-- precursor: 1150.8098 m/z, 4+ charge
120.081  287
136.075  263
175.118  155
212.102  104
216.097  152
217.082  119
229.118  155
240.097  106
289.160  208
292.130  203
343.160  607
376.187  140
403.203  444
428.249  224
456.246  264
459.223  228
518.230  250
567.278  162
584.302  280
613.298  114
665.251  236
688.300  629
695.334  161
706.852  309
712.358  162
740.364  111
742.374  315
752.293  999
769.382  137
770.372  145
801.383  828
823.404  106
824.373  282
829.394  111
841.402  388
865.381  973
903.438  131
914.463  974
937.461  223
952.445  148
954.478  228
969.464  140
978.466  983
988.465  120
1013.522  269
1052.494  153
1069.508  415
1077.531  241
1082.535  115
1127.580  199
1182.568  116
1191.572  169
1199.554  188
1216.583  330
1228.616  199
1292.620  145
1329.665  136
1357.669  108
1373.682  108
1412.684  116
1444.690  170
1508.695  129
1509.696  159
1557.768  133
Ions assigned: none
Rank 1: unknown
Neutral mass: 4599.210 Da

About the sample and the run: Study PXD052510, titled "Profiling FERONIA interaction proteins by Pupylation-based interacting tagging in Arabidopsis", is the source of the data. The sample analysed here came from Arabidopsis thaliana. Sample conditions: strain: Col-0; extract: anti-FLAG immunoprecipitation of pupylated proteins. Digestion of the proteins employed trypsin. Instrument: Orbitrap Fusion Lumos; fragmentation: HCD.